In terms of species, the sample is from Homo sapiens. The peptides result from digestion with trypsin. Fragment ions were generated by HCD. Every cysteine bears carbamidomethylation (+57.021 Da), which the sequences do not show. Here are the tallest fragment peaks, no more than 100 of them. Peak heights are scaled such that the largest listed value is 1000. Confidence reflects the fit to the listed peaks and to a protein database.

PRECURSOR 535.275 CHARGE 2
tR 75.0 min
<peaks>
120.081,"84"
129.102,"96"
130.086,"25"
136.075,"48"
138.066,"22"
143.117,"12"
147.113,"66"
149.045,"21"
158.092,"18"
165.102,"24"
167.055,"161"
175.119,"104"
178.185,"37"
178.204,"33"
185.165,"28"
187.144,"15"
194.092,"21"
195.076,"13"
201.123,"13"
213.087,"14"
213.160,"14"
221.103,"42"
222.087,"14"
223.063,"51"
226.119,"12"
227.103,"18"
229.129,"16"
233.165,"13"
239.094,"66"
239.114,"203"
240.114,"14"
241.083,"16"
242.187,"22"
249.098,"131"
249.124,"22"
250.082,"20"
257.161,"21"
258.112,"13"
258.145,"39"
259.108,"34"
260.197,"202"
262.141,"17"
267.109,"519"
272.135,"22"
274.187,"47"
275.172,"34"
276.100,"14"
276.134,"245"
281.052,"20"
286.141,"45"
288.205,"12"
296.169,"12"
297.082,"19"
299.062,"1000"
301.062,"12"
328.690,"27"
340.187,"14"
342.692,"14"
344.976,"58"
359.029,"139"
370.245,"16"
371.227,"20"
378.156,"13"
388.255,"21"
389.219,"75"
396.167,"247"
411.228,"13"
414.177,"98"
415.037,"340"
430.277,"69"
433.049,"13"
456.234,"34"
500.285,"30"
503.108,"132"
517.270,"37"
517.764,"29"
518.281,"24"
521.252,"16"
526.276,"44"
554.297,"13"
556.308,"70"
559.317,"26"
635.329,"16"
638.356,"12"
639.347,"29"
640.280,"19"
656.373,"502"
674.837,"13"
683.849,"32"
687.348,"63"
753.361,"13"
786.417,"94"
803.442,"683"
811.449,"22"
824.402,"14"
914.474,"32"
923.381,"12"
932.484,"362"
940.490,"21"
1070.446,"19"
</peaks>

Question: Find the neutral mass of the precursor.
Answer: The neutral mass is 1068.535 Da, from (m/z − 1.00728) × 2.

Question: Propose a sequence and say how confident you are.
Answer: {"HEFPELAAR": "99%"}

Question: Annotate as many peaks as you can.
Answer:
- y1, 175.119
- y4, 430.277
- y5, 559.317
- y6, 656.373
- y6^2+, 328.690
- y7, 803.442
- y8, 932.484
- b2, 267.109
- b3, 414.177
- b6, 753.361
- y1-NH3, 158.092
- y2-NH3, 229.129
- y6-H2O, 638.356
- y6-NH3, 639.347
- y7-NH3, 786.417
- y8-H2O, 914.474
- b2-H2O, 249.098
- b3-H2O, 396.167
- a2, 239.114
- int. PE, 227.103
- int. PEL, 340.187
- immonium F, 120.081

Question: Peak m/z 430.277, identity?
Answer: Ion: y4. m/z: 430.277. Corresponds to the last 4 residues (LAAR), charge 1+.

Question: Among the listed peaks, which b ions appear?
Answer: b2, b3 and b6.

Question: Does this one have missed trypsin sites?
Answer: Missed cleavages: none.